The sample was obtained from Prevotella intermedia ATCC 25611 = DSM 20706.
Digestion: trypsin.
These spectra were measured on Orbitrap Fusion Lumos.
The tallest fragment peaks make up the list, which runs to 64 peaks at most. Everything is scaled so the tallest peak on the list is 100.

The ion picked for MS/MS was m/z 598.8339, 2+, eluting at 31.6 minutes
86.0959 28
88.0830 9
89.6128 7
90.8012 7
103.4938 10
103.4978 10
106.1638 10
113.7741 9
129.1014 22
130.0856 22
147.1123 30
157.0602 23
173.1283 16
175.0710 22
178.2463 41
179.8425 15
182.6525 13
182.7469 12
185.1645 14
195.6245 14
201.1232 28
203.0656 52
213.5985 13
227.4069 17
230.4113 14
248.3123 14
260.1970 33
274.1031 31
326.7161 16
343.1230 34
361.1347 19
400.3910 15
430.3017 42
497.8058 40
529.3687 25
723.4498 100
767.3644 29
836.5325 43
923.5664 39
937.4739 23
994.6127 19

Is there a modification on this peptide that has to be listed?
No, none.

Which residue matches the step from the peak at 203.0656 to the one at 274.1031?
The residue matching the gap of 71.0375 is alanine (A), residue mass 71.0371.

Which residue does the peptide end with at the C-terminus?
Lysine, i.e. K.

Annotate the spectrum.
mz,ion
86.10,imm(L/I)
129.10,y1-H2O
130.09,y1-NH3
147.11,y1
173.13,int SL-CO
175.07,a2
201.12,int SL
203.07,b2
260.20,y2
274.10,b3
343.12,b4-H2O
361.13,b4
430.30,y4
497.81,y10++
529.37,y5
723.45,y7
767.36,b8
836.53,y8
923.57,y9
937.47,b10
994.61,y10

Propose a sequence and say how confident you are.
SDASLGHVGLLK (firm, 99%)